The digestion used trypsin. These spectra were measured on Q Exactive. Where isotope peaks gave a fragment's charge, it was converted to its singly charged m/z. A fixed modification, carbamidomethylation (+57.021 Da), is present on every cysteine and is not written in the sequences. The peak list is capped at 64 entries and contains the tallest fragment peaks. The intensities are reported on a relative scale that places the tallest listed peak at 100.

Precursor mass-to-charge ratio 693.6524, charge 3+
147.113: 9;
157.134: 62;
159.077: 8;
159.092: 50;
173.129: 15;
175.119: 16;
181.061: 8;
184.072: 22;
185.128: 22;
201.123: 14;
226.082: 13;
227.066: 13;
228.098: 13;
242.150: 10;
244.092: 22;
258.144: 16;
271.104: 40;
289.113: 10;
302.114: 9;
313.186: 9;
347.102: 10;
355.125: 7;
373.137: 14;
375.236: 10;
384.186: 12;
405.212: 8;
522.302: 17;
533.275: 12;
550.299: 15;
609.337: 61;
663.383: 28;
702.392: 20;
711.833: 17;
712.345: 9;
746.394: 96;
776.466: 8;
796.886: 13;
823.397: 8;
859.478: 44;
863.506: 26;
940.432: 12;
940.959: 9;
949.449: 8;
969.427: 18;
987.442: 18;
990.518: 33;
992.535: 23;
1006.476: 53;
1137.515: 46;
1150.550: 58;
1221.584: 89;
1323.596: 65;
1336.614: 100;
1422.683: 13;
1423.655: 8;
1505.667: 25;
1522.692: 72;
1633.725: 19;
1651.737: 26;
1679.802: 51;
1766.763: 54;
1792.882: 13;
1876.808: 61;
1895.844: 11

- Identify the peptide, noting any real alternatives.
  ALQDEWDACMLHSFSLR (secure, 99%)

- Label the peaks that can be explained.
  [(157.134, "a2"), (159.092, "imm(W)"), (173.129, "internal SL-CO"), (175.119, "y1"), (185.128, "b2"), (201.123, "internal SL"), (242.150, "internal LQ"), (244.092, "internal QD"), (302.114, "internal WD"), (313.186, "b3"), (347.102, "internal DAC"), (355.125, "internal QDE-H2O"), (373.137, "internal QDE"), (375.236, "y3"), (522.302, "y4"), (609.337, "y5"), (746.394, "y6"), (859.478, "y7"), (990.518, "y8"), (1150.550, "y9"), (1221.584, "y10"), (1336.614, "y11"), (1505.667, "y12-NH3"), (1522.692, "y12"), (1633.725, "y13-H2O"), (1651.737, "y13"), (1766.763, "y14"), (1876.808, "y15-H2O")]

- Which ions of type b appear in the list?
  b2 and b3.

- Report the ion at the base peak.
  mz=1336.614; ion=y11; description=the last 11 residues (DACMLHSFSLR), charge 1+

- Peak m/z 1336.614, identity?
  The signal at m/z 1336.614 is annotated y11: the last 11 residues (DACMLHSFSLR), charge 1+.